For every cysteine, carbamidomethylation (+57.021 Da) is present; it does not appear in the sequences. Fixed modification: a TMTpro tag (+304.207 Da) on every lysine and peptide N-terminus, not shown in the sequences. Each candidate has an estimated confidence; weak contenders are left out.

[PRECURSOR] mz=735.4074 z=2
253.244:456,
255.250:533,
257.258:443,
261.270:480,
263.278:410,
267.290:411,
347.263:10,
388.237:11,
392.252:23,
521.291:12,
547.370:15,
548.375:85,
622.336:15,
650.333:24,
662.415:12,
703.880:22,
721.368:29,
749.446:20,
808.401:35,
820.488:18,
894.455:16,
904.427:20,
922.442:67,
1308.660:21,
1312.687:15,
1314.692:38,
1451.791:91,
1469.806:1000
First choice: SEEASNPK - 90%
Modifications: only the fixed ones
Molecular formula: C50[13C]14H106N12[15N]4O22
Theoretical neutral mass: 1468.8019 Da
Error: -1.1 ppm
Share of listed intensity explained: 32%
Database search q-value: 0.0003
Explained peaks: y2 548.38 | y3 662.42 | y4 749.45 | y5 820.49 | b1 392.25 | b2 521.29 | b3 650.33 | b4 721.37 | b5 808.40 | b6 922.44 | b6-H2O 904.43 | a3 622.34 | a6 894.46 | prec 1469.81

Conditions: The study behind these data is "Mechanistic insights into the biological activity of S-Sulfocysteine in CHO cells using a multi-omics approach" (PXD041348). Origin (species): Cricetulus griseus. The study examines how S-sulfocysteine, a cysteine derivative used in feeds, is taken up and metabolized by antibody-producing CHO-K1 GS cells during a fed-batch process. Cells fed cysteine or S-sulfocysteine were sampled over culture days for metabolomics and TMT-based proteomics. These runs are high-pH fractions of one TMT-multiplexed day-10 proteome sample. Peptides were produced with trypsin as the protease. Note that the instrument was timsTOF Pro.